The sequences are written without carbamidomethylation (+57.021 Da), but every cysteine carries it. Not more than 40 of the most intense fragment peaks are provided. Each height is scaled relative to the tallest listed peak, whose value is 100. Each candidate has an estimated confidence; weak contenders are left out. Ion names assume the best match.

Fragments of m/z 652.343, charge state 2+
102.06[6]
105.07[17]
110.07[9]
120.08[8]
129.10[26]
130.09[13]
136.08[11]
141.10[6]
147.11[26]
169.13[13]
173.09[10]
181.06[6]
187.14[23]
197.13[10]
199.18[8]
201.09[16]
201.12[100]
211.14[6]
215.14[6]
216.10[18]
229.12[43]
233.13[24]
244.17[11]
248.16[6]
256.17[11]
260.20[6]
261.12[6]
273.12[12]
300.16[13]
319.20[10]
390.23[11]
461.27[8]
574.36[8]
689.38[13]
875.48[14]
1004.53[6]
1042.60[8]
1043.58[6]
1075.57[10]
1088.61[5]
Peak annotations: y1 = 147.11; y2 = 248.16; y3 = 319.20; y4 = 390.23; y5 = 461.27; y6 = 574.36; y7 = 689.38; y9 = 875.48; y10 = 1004.53; y11 = 1075.57; b2 = 229.12; b3 = 300.16; y1-H2O = 129.10; y1-NH3 = 130.09; a2 = 201.12; internal-AT = 173.09; internal-LAA = 256.17; immonium E = 102.06
Peptide matches:
1. DIAESVDLAAATK: very strong
Chemical formula: C55H94N14O22
Share of listed intensity explained: 59%
Taxon: Caenorhabditis elegans
Neutral mass: 1302.671 Da
Residues the ladder does not order: D1-I2, S5-V6

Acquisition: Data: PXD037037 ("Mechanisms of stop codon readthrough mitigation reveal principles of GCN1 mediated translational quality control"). Species in the dataset: Caenorhabditis elegans and Homo sapiens. Digest: trypsin. Note that the data were acquired on Q Exactive HF with HCD fragmentation.